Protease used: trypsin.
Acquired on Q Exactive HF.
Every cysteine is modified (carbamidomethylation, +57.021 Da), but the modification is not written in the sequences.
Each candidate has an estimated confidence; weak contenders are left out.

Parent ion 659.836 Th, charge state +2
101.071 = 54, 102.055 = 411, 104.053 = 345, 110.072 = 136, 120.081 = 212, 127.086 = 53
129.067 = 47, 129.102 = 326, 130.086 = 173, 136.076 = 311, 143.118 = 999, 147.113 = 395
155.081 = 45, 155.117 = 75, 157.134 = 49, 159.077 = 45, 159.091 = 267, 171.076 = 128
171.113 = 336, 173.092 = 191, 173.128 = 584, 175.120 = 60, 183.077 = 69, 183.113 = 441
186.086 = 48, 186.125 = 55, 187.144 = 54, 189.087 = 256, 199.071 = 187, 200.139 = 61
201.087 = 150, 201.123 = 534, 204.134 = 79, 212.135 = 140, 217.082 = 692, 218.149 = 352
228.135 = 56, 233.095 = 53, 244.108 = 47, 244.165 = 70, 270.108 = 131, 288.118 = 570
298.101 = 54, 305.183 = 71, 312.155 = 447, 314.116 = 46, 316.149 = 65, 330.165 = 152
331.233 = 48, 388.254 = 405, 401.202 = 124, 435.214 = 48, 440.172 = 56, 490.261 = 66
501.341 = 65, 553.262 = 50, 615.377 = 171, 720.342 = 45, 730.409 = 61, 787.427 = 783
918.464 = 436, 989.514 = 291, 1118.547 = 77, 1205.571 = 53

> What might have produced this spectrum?
LSEAMGDNLGIAK
Confidence: confident

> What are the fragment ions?
y1 at 147.113, y2 at 218.149, y3 at 331.233, y4 at 388.254, y5 at 501.341, y6 at 615.377, y7 at 730.409, y8 at 787.427, y9 at 918.464, y10 at 989.514, y11 at 1118.547, y12 at 1205.571, b2 at 201.123, b3 at 330.165, b4 at 401.202, y1-H2O at 129.102, y1-NH3 at 130.086, y2-H2O at 200.139, b2-H2O at 183.113, b3-H2O at 312.155, a2 at 173.128, internal LG-CO at 143.118, internal LG at 171.113, internal EA-CO at 173.092, internal EA-H2O at 183.077, internal SE-CO at 189.087, internal SE-H2O at 199.071, internal EA at 201.087, internal SE at 217.082, internal NL at 228.135, internal SEA-H2O at 270.108, internal SEA at 288.118, immonium E at 102.055, immonium M at 104.053

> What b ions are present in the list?
b2, b3 and b4.